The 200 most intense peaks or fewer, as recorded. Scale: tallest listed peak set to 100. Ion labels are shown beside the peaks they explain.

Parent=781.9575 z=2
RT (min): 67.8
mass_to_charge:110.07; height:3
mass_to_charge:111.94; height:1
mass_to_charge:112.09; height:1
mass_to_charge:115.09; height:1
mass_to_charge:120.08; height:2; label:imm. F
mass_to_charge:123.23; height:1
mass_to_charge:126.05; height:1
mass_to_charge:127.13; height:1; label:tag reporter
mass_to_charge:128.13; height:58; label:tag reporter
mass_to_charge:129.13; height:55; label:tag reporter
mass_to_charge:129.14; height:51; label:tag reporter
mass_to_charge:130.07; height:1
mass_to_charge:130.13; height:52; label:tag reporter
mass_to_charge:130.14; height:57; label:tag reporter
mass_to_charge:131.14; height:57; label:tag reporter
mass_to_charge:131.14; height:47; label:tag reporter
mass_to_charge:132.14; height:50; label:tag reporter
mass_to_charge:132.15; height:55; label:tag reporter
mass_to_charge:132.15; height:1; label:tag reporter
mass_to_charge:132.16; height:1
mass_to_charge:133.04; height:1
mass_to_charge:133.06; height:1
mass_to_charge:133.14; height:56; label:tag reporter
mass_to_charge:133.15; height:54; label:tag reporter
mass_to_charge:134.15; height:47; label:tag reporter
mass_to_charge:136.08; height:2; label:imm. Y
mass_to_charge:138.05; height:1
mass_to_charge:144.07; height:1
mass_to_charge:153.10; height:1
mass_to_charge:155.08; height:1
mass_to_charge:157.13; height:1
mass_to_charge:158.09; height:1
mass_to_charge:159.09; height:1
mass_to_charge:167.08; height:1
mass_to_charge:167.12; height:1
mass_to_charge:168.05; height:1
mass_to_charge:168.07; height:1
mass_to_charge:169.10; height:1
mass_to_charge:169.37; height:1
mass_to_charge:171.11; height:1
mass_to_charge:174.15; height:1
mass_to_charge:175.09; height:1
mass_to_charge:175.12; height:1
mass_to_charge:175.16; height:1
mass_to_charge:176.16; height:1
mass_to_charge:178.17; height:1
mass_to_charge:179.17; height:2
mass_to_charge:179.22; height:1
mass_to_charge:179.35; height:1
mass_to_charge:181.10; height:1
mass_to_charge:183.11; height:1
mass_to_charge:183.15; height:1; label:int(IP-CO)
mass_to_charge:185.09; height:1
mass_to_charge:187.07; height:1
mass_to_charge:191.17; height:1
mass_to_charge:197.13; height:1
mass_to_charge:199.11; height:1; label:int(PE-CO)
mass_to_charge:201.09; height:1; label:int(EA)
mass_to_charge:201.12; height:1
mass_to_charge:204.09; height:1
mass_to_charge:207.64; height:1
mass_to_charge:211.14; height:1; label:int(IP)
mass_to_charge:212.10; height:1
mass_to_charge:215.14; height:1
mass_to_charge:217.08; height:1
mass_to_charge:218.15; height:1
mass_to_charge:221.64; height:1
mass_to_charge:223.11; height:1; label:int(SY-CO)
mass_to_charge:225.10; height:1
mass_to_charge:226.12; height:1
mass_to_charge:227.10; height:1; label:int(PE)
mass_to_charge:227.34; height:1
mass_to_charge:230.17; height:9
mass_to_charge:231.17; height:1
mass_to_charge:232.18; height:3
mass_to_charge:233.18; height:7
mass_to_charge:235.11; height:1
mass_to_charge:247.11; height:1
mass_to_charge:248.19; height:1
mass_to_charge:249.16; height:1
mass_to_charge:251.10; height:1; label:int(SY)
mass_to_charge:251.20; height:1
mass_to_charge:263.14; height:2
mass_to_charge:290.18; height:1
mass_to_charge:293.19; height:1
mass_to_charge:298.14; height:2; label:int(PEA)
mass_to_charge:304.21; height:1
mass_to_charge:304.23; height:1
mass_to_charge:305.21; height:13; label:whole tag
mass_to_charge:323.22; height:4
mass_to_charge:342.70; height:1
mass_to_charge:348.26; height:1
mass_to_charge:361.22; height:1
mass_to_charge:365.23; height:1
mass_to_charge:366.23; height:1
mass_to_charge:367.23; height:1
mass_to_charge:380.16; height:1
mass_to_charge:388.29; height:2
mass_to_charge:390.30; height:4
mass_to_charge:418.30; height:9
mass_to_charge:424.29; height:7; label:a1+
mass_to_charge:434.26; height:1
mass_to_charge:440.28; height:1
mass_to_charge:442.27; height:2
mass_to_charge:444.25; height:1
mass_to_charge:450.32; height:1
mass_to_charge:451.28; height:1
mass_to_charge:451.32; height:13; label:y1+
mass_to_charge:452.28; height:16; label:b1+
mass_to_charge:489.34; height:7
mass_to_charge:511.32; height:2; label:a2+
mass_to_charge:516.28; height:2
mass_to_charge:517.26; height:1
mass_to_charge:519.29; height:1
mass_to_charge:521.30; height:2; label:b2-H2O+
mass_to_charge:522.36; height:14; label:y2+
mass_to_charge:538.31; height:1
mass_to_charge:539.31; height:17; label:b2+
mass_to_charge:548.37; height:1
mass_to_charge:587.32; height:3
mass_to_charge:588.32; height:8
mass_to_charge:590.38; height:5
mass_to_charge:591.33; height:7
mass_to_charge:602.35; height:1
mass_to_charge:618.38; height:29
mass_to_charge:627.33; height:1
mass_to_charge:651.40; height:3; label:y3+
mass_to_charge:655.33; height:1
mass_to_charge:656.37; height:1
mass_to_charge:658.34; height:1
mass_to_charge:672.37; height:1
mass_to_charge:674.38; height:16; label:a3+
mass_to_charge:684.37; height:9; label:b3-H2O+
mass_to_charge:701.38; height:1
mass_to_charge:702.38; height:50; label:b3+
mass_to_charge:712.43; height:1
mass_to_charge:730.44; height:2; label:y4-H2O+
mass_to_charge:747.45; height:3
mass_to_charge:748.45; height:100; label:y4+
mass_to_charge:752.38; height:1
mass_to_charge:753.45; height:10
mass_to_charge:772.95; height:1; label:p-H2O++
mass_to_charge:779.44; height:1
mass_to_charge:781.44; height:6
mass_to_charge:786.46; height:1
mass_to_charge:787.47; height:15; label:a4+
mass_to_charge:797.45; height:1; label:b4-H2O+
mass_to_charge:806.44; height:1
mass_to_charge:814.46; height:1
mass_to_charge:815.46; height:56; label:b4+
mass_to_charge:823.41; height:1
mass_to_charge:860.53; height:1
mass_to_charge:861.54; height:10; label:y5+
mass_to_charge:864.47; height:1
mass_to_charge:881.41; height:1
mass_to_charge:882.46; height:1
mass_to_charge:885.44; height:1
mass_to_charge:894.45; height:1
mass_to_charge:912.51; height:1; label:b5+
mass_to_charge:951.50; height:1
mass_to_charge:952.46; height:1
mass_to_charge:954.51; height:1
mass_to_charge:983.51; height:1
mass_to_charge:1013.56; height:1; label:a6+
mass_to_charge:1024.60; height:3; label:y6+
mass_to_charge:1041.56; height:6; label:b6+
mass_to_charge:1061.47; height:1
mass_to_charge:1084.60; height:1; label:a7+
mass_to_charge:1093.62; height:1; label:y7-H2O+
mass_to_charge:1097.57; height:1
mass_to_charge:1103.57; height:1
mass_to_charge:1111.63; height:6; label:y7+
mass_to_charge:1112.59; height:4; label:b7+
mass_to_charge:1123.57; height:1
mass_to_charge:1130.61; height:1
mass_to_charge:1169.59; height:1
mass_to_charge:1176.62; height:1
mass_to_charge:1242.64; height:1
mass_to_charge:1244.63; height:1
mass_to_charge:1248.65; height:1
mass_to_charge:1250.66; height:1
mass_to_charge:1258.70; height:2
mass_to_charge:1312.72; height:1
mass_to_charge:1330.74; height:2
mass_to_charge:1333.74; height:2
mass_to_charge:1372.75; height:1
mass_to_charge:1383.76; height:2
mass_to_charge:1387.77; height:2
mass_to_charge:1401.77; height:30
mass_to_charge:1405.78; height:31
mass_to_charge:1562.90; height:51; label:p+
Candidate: [+304.2071]-FSYIPEAK[+304.2071] - confident, 99%
Mods: a TMTpro tag on the N-terminus and a TMTpro tag on K8
Formula: C62[13C]14H117N11[15N]4O19
Calculated mass: 1561.9001 Da
Intensity explained: 81%
Bond coverage: 7 of 7
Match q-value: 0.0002

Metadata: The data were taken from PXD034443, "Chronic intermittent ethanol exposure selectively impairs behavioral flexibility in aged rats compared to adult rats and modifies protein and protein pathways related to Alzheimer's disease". The specimen is from Rattus norvegicus. Experimental condition: material: hippocampus; time: aged (70 weeks old at start); tmt mix: ethanol gavage and water gavage rats; fraction: 11. Digest: trypsin. MS instrument: Q Exactive HF.